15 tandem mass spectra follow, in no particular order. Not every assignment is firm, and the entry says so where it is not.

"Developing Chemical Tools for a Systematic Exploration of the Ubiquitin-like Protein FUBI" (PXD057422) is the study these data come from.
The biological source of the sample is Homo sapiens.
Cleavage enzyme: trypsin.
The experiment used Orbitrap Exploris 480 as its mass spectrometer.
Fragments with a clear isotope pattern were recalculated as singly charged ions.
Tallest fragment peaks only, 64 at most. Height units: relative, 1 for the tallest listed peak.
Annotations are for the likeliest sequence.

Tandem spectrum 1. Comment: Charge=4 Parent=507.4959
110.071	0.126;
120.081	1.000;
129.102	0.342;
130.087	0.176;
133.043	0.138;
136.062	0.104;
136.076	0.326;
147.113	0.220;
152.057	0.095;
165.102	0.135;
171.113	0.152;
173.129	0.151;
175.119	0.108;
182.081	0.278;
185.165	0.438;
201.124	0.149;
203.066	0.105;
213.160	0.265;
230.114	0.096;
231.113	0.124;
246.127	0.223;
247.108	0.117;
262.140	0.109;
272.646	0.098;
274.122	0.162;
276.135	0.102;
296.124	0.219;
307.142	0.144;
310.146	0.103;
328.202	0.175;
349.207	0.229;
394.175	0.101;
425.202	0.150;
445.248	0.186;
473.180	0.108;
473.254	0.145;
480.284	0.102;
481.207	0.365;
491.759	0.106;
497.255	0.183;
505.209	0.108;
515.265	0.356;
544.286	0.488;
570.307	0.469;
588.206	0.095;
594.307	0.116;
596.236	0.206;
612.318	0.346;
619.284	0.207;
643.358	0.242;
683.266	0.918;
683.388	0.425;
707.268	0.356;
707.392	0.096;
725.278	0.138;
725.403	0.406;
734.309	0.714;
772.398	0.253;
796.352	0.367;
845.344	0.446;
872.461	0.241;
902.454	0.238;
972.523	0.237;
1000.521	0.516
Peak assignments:
147.113  y1 +K
262.140  y2 +D
425.202  y3 +Y
619.284  y5 +GH
310.146  y5^2
734.309  y6 +N[Deamidated]
129.102  y1-18
130.087  y1-17
845.344  y7-17
274.122  b2-18
544.286  b4-17
272.646  b4-17^2
643.358  b5-17
772.398  b6-17
872.461  b7-18
1000.521  b8-18
473.180  internal N[Deamidated]GHY
110.071  immonium H
120.081  immonium F
136.076  immonium Y
Rank 1: QYLRVETQFQN[Deamidated]GHYDK [75%]; other [25%]

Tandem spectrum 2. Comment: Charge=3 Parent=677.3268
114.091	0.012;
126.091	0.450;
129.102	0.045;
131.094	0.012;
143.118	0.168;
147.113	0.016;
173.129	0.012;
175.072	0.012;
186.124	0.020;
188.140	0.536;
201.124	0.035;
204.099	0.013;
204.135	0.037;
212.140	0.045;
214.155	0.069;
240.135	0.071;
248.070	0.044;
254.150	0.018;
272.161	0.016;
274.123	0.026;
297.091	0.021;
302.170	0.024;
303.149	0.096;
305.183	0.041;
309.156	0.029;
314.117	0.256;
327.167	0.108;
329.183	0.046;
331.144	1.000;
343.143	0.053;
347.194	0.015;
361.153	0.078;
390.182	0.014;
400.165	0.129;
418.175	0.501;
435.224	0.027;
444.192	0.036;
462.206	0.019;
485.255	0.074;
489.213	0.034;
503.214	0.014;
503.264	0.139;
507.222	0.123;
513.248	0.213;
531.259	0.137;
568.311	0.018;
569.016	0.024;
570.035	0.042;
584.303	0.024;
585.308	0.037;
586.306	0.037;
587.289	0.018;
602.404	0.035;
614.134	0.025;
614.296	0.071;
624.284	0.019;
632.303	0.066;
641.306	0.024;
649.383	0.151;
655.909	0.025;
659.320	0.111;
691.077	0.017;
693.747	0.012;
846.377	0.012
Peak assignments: none
Rank 1: unidentified

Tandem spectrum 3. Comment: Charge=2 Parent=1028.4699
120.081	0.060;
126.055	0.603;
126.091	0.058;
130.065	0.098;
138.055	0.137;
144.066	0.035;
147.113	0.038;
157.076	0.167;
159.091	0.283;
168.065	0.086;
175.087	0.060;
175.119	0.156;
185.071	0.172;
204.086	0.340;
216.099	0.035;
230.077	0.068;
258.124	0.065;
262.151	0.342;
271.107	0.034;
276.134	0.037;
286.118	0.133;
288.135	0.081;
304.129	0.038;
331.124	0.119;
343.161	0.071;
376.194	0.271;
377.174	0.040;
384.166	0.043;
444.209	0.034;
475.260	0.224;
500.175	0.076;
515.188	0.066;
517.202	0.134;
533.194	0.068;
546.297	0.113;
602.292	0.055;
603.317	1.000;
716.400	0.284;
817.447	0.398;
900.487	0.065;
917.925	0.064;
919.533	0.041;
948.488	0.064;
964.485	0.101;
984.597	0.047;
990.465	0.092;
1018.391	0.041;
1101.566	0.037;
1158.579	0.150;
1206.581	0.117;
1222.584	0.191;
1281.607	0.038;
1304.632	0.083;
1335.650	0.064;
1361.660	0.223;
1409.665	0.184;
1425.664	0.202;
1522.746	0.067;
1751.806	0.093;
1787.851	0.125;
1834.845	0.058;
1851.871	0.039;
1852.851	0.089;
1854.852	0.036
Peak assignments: none
Rank 1: not identified

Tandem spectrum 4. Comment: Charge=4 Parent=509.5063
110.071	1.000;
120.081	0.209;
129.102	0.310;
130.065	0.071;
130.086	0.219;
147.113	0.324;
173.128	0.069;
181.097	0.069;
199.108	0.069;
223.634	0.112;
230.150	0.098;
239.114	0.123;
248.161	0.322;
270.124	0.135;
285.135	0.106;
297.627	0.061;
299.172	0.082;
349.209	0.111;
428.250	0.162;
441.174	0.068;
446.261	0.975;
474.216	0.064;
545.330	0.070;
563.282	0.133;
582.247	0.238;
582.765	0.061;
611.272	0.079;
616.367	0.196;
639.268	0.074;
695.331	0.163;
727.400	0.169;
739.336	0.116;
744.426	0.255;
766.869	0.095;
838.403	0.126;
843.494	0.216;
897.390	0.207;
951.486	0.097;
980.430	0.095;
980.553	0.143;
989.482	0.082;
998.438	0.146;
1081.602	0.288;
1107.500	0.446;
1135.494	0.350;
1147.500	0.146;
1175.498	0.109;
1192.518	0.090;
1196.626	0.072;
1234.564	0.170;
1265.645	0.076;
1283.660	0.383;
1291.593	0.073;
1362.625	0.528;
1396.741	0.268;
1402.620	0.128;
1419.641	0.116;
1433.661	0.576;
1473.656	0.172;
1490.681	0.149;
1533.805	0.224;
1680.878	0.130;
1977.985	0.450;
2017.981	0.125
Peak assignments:
147.113  y1 +K
248.161  y2 +T
349.209  y3 +T
446.261  y4 +P
223.634  y4^2
545.330  y5 +V
616.367  y6 +A
744.426  y7 +Q
843.494  y8 +V
980.553  y9 +H
1081.602  y10 +T
1196.626  y11 +D
1283.660  y12 +S
1396.741  y13 +I
1533.805  y14 +H
1680.878  y15 +F
1977.985  y17 +Q[Ammonia-loss]W
639.268  b5
1192.518  b10
1291.593  b11 +V
1419.641  b12 +Q
1490.681  b13 +A
129.102  y1-18
130.086  y1-17
230.150  y2-18
428.250  y4-18
727.400  y7-17
1265.645  y12-18
1175.498  b10-17
1402.620  b12-17
1473.656  b13-17
611.272  a5
181.097  internal PT-18
199.108  internal PT
239.114  internal TH
285.135  internal FH
299.172  internal VQA
441.174  internal SDTH
582.247  internal Q[Ammonia-loss]WFH
110.071  immonium H
120.081  immonium F
Rank 1: GQ[Ammonia-loss]WFHISDTHVQAVPTTK [70%]; other [30%]

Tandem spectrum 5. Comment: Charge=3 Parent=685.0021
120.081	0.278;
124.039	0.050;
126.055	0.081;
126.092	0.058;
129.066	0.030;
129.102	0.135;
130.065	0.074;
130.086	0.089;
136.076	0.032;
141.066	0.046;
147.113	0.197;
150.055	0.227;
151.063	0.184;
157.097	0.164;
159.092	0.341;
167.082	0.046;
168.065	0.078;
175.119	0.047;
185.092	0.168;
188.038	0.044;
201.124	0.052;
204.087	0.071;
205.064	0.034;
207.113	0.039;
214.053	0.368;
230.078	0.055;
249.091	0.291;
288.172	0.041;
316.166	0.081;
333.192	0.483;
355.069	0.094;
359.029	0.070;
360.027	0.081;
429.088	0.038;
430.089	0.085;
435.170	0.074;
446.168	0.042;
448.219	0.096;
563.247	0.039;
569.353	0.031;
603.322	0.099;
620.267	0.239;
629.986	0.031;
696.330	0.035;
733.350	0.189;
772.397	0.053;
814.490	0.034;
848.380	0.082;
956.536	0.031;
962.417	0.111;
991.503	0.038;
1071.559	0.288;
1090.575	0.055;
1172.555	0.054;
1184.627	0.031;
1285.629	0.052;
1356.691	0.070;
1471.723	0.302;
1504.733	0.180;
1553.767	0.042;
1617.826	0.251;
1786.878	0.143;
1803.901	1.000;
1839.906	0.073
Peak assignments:
147.113  y1 +K
333.192  y2 +W
448.219  y3 +D
563.247  y4 +D
620.267  y5 +G
733.350  y6 +I
848.380  y7 +D
962.417  y8 +N
696.330  y12^2
1504.733  y13 +L
1617.826  y14 +L
1803.901  y15 +W
249.091  b2 +TM[Oxidation]
435.170  b3 +W
991.503  b8
1090.575  b9 +V
129.102  y1-18
130.086  y1-17
316.166  y2-17
1786.878  y15-17
185.092  b2-64
230.078  internal ND
569.353  internal WLLR
159.092  immonium W
Rank 1: TM[Oxidation]WLLRSSVNDIGDDWK isolated at M+1 [99%]
Formula: C90H138N24O29S
Calculated monoisotopic mass: 2050.9782 Da

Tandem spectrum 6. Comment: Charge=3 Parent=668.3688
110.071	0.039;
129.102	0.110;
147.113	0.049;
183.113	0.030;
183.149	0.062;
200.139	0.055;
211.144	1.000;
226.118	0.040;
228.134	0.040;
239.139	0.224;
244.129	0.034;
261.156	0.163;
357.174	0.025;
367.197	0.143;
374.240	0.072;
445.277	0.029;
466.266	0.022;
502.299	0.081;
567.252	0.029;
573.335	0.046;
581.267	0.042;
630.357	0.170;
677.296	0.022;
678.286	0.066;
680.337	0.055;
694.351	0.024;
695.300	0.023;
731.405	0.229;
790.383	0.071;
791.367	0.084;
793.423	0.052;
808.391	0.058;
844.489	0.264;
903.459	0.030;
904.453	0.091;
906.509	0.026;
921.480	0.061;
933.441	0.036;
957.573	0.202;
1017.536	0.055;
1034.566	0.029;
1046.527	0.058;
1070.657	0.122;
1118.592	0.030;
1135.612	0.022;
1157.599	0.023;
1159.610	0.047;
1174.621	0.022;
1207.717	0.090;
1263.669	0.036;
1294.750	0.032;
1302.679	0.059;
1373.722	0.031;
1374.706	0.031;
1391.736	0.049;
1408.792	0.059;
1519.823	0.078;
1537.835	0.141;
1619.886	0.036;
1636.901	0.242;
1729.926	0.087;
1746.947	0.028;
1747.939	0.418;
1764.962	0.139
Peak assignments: none
Rank 1: none found

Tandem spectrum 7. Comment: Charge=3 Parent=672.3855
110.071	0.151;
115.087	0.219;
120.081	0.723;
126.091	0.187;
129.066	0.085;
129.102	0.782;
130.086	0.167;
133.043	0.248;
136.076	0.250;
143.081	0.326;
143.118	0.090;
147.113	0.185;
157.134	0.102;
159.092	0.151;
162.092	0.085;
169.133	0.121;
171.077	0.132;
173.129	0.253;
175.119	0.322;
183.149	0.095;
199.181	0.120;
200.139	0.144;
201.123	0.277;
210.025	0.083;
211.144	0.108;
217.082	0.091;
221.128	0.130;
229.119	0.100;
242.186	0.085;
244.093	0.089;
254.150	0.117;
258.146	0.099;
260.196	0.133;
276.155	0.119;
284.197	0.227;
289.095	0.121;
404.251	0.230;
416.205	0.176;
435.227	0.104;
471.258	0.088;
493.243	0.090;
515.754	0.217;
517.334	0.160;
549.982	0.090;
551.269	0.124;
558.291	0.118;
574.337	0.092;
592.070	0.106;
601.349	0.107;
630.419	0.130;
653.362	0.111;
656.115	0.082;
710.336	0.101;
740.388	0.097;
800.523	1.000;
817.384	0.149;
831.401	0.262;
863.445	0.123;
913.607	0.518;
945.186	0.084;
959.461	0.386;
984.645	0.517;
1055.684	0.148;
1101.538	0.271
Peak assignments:
147.113  y1 +K
276.155  y2 +E
404.251  y3 +K
517.334  y4 +L
630.419  y5 +I
800.523  y7 +GL
913.607  y8 +L
984.645  y9 +A
1055.684  y10 +A
143.081  b2 +AA
471.258  b5 +AKE
558.291  b6 +S
831.401  b8 +LC[Carbamidomethyl]
416.205  b8^2
959.461  b9 +Q
515.754  b10^2 +A
1101.538  b11 +A
551.269  b11^2
129.102  y1-18
130.086  y1-17
258.146  y2-18
653.362  b7-18
115.087  a2
173.129  internal SL-28
200.139  internal AK
201.123  internal SL
217.082  internal ES
242.186  internal LK
284.197  internal LGL
289.095  internal C[Carbamidomethyl]Q
133.043  immonium C(cam)
Rank 1: AAAKESLC[Carbamidomethyl]QAALGLILKEK isolated at M+1 [99%]
Formula: C88H156N24O27S
Calculated monoisotopic mass: 2013.1292 Da

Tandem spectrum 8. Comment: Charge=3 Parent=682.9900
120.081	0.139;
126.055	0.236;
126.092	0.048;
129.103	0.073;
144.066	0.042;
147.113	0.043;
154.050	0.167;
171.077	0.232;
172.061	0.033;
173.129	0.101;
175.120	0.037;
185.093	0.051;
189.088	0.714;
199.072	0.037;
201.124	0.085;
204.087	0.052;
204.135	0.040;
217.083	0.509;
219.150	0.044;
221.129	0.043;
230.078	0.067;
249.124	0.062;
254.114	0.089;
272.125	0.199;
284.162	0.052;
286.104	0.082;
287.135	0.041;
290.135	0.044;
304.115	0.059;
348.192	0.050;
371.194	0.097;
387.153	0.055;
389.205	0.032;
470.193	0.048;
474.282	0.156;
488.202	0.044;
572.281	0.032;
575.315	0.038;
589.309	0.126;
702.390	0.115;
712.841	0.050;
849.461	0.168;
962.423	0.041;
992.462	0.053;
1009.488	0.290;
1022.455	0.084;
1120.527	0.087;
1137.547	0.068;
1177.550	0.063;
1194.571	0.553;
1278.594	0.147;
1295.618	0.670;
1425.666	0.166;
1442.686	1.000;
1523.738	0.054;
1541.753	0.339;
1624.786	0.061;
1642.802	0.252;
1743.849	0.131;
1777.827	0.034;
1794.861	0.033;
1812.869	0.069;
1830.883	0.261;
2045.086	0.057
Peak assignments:
147.113  y1 +K
204.135  y2 +G
474.282  y4 +RN
589.309  y5 +D
702.390  y6 +I
849.461  y7 +F
1009.488  y8 +C[Carbamidomethyl]
1137.547  y9 +Q
1194.571  y10 +G
1295.618  y11 +T
1442.686  y12 +F
1541.753  y13 +V
1642.802  y14 +T
1743.849  y15 +T
1830.883  y16 +S
217.083  b2 +SE
304.115  b3 +S
129.103  y1-18
572.281  y5-17
992.462  y8-17
1120.527  y9-17
1177.550  y10-17
1278.594  y11-17
1425.666  y12-17
712.841  y12-18^2
1523.738  y13-18
1624.786  y14-18
1812.869  y16-18
199.072  b2-18
286.104  b3-18
387.153  b4-18
488.202  b5-18
189.088  a2
173.129  internal TV-28
201.124  internal TV
221.129  internal FT-28
249.124  internal FT
272.125  internal STT-18
287.135  internal TGQ
290.135  internal STT
348.192  internal TVF
389.205  internal STTV
120.081  immonium F
Rank 1: SESTTVFTGQC[Carbamidomethyl]FIDRNGK [99%]
Formula: C86H135N25O31S
Calculated monoisotopic mass: 2045.9477 Da

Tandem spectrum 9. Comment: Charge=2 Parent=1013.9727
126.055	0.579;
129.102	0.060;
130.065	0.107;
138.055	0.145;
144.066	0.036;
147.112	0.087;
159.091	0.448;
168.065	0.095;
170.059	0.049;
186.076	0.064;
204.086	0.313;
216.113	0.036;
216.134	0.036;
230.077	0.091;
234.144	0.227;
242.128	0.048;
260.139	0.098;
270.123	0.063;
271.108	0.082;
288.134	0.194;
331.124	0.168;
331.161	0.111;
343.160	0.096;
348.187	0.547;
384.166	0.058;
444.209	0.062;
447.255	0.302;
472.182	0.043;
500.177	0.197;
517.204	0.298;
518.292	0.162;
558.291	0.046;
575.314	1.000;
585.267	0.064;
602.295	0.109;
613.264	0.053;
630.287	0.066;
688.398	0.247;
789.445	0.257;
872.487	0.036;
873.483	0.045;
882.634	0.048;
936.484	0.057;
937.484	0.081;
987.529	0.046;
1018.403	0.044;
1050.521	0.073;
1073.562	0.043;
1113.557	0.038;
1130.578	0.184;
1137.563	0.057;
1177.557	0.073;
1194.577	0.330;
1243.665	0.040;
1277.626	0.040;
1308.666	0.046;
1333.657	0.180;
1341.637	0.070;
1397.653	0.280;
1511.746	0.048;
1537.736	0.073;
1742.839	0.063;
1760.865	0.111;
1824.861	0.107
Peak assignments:
147.112  y1 +K
1194.577  y10
129.102  y1-18
1177.557  y10-17
Rank 1: EVTDSRSGNIMFHSFGNK isolated at M+1 [45%]; other [55%]

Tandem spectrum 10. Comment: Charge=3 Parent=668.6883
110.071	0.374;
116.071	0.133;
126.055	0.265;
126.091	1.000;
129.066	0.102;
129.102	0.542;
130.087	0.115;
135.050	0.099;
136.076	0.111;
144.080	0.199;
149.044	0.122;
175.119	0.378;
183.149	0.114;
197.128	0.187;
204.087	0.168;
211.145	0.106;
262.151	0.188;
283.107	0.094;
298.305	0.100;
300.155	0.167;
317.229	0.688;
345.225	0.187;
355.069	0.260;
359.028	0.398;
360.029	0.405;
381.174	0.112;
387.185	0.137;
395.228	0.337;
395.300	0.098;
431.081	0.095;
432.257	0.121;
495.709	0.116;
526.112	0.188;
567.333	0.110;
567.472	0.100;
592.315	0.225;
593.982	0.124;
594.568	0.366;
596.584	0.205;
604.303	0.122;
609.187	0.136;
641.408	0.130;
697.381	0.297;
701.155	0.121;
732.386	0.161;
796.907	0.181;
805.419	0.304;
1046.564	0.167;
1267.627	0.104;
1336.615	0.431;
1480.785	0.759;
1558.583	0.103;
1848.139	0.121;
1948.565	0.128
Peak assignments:
175.119  y1 +R
345.225  y3 +AV
1046.564  y11
Rank 1: QTGRLGSSGLGSASSIQAAVR isolated at M+1 [30%]; Q[Deamidated]TGRLGSSGLGSASSIQAAVR [25%]; other [45%]

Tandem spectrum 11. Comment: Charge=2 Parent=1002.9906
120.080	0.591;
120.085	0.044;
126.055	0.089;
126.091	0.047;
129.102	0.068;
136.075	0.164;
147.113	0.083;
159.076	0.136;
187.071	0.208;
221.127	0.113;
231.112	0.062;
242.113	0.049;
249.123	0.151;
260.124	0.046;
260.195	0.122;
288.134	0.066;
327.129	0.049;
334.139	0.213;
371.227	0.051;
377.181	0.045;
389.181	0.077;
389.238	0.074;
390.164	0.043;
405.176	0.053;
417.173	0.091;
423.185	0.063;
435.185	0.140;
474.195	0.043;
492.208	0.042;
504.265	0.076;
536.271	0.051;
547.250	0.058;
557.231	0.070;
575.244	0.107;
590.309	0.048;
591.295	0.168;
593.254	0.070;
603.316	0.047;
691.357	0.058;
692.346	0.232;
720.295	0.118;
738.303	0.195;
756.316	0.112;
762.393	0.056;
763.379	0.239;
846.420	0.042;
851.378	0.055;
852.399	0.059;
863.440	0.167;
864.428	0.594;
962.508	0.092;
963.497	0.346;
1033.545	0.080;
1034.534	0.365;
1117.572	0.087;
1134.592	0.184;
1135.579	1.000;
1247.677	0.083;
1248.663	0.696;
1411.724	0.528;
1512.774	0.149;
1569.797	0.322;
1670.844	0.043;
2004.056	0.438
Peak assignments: none
Rank 1: no confident match

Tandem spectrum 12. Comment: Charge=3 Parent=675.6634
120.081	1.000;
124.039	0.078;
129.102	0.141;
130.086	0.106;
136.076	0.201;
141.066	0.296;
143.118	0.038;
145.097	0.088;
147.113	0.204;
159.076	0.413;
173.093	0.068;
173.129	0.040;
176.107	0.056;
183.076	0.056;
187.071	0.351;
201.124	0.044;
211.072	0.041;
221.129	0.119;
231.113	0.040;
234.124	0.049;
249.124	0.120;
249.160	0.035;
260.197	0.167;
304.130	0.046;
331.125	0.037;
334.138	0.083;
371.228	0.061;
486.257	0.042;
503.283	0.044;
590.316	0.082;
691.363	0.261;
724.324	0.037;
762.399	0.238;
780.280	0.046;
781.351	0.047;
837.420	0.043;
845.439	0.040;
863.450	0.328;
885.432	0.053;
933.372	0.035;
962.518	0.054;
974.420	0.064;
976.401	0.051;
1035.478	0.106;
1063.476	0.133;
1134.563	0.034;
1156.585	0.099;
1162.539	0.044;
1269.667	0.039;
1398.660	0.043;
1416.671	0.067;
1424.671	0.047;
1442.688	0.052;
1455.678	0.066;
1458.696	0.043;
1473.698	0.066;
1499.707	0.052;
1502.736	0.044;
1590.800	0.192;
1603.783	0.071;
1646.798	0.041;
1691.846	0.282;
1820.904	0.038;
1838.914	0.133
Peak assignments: none
Rank 1: not identified

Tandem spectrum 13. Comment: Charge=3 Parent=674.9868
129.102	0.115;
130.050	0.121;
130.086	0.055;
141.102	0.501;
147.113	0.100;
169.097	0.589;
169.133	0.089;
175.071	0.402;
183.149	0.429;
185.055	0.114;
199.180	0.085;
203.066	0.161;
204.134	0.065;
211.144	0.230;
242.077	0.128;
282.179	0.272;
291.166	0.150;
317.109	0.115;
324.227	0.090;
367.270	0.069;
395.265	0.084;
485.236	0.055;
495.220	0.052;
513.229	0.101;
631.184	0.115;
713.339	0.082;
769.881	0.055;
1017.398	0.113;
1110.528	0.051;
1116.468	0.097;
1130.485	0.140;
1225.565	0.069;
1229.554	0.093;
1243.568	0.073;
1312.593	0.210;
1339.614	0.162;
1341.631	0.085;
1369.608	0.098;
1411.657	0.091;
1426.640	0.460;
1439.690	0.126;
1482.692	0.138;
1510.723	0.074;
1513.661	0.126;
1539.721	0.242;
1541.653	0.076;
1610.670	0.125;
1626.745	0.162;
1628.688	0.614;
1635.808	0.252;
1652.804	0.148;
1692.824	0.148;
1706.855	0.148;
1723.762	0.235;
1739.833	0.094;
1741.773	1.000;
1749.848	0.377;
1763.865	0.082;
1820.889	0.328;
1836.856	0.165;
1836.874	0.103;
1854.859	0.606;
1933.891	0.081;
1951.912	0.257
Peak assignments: none
Rank 1: unidentified

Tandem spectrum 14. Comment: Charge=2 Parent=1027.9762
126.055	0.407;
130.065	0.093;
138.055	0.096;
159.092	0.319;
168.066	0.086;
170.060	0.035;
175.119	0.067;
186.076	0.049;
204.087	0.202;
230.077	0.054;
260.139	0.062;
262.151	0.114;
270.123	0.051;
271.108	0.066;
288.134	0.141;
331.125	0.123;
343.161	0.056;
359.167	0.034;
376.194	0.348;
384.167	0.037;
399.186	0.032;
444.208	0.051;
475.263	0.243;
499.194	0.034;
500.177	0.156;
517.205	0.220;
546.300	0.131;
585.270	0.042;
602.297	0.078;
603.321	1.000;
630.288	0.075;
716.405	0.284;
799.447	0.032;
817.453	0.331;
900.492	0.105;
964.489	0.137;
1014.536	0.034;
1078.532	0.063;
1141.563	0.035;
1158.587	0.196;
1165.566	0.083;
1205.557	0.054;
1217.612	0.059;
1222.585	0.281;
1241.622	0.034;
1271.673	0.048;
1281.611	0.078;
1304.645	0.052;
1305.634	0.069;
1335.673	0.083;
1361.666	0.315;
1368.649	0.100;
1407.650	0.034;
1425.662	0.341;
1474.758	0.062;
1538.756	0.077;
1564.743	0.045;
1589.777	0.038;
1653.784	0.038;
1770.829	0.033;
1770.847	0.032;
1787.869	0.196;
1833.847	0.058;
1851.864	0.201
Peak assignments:
175.119  y1 +R
262.151  y2 +S
376.194  y3 +N
475.263  y4 +V
546.300  y5 +A
603.321  y6 +G
716.405  y7 +I
817.453  y8 +T
964.489  y9 +M[Oxidation]
1281.611  y10 +N[HexNAc]
1368.649  y11 +S
1425.662  y12 +G
1538.756  y13 +L
1653.784  y14 +D
288.134  b2 +WT
517.205  b4 +ND
630.288  b5 +L
359.167  y3-17
799.447  y8-18
900.492  y9-64
1217.612  y10-64
1304.645  y11-64
1361.666  y12-64
1407.650  y12-18
1474.758  y13-64
1589.777  y14-64
270.123  b2-18
384.167  b3-18
499.194  b4-18
500.177  b4-17
260.139  a2
602.297  a5
230.077  internal ND
331.125  internal TND
343.161  internal NDL
444.208  internal TNDL
159.092  immonium W
Rank 1: WTNDLGSN[HexNAc]M[Oxidation]TIGAVNSR [50%]; WTNDLGS[HexNAc]NM[Oxidation]TIGAVNSR [35%]

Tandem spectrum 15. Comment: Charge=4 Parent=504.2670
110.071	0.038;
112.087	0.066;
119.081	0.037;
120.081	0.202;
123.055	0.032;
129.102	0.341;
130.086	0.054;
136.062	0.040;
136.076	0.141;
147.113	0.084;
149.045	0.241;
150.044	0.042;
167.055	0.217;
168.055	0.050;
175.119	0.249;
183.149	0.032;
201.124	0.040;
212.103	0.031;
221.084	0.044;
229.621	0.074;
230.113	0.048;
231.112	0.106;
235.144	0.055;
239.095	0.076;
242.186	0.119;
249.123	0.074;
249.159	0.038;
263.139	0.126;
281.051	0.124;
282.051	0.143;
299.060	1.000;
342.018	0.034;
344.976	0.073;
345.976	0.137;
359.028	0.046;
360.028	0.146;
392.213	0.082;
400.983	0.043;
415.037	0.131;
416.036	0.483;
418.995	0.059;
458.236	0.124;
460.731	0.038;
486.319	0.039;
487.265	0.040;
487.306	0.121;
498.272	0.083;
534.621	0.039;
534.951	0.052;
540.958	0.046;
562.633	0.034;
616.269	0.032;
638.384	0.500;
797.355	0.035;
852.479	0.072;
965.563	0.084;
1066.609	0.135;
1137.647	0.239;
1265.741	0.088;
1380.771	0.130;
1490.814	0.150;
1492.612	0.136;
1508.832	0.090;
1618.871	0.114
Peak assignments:
175.119  y1 +R
638.384  y5
852.479  y7 +VD
965.563  y8 +L
1066.609  y9 +T
1137.647  y10 +A
1265.741  y11 +K
1380.771  y12 +N[Deamidated]
1508.832  y13 +Q
1490.814  y13-18
1618.871  y14-18
616.269  b5-18
249.123  a2
110.071  immonium H
112.087  immonium R-17
120.081  immonium F
Rank 1: EFTQQN[Deamidated]KATLVDHGIRR [85%]; other [15%]
Formula: C86H140N28O28
Calculated monoisotopic mass: 2013.0392 Da